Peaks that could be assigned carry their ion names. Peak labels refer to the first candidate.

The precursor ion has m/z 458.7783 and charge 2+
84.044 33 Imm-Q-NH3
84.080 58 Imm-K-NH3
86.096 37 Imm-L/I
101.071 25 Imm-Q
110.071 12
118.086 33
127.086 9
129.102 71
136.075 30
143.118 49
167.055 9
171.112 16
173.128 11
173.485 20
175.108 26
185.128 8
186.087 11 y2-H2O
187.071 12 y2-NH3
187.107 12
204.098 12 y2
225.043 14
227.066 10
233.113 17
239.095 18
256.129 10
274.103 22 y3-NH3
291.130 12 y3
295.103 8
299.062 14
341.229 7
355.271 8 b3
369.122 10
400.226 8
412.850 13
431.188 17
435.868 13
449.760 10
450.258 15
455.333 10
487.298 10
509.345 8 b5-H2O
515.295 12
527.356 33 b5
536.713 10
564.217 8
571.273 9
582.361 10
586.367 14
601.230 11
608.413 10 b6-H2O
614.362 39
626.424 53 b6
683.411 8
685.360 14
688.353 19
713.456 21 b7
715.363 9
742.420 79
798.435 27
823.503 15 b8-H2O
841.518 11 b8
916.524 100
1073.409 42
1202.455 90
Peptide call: KLLATVSQG
Conf.: 99%
Modifications: none
Chemical formula: C40H73N11O13
Monoisotopic mass: 915.5389 Da
Organism: Homo sapiens
Precursor neutral mass: 915.542 Da
Order not shown by the fragments: K1-L3, A4-T5

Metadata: Organism of origin: Homo sapiens. Conditions of this sample: run type: fraction series; strain: SK-N-MC expressing HLA-A*02:01; material: cells; health: Ewing sarcoma; treatment: untreated; extract: HLA class I peptides (bb7.2 immunoprecipitation); fraction: 3. The workflow contained no protease digestion step. The peptides were measured on Orbitrap Fusion.